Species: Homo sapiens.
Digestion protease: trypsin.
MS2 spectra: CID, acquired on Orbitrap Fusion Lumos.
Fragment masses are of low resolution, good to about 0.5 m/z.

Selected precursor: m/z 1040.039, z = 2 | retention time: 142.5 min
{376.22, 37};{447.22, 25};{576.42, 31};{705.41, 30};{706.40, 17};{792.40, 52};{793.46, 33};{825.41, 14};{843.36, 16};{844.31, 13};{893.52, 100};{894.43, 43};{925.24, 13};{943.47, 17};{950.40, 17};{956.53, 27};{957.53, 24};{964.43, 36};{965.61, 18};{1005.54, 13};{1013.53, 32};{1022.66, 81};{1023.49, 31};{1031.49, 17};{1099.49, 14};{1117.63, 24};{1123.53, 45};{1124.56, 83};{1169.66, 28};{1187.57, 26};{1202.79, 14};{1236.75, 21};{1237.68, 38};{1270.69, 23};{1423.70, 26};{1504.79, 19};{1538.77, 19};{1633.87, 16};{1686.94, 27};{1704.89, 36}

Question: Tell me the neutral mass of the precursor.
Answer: Result 2078.063 Da; calc: (m/z − 1.00728) × 2.

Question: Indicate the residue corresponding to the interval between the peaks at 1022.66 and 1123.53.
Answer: The spacing comes out at 100.87. That corresponds to threonine (T), residue mass 101.05.

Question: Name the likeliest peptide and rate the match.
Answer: VDLTLDWLTETSEEAK(tmt) (confident)

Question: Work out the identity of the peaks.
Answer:
376.22	y1
447.22	y2
576.42	y3
705.41	y4
792.40	y5
893.52	y6
1022.66	y7
1123.53	y8
1236.75	y9
843.36	b7
956.53	b8
1005.54	y7-17
1633.87	y12-17
825.41	b7-18
706.40	y4 iso1
793.46	y5 iso1
894.43	y6 iso1
1023.49	y7 iso1

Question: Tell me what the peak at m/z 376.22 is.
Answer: Peak at m/z 376.22, assigned y1: the last residue (K), charge 1+.